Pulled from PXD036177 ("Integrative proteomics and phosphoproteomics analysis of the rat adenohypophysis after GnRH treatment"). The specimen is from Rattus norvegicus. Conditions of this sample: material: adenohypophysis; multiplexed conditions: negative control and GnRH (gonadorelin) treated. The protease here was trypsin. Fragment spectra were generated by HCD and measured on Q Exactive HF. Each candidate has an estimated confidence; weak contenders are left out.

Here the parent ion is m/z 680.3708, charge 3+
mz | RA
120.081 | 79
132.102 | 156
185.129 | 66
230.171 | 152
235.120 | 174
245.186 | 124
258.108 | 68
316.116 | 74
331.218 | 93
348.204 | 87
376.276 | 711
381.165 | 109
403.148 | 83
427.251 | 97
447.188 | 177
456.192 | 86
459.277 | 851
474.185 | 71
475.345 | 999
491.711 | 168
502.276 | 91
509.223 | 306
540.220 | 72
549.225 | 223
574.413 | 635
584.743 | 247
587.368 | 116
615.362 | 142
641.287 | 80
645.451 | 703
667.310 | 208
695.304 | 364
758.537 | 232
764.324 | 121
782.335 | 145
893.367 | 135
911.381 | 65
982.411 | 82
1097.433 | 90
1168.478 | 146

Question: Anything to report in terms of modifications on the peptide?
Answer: Modified: yes (a TMT 6/10/11-plex tag on the N-terminus, trioxidation on C1 and a TMT 6/10/11-plex tag on K14).

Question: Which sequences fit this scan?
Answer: (+229.16)-C(+47.98)QWSEADALLAVVK(+229.16)
ID confidence: very likely, 90%

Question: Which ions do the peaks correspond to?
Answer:
376.276  y1
475.345  y2
574.413  y3
645.451  y4
758.537  y5
381.165  b1
509.223  b2
695.304  b3
782.335  b4
911.381  b5
982.411  b6
1097.433  b7
1168.478  b8
764.324  b4-H2O
893.367  b5-H2O
667.310  a3
185.129  int(AL)
258.108  int(ADA)
316.116  int(EAD)
403.148  int(SEAD)
230.171  whole tag

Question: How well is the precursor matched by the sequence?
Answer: Since the calculated m/z is 680.3676, the error works out to +4.7 ppm.